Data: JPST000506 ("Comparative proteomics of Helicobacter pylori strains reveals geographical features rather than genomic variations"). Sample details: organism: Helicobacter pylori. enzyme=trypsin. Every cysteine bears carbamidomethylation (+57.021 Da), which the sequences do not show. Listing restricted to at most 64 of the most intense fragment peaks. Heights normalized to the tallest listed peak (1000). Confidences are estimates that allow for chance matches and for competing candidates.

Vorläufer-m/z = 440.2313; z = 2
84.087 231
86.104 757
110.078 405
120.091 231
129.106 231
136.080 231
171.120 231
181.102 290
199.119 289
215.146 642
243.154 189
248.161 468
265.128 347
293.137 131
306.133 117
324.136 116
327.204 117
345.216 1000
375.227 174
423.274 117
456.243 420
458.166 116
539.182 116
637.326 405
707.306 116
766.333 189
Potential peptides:
* LEYEPTK	80%
Precursor neutral mass: 878.448 Da
Fragment assignments: 248.161 = y_2+, 327.204 = y_3-H2O+, 345.216 = y_3+, 456.243 = y_4-H2O+, 637.326 = y_5+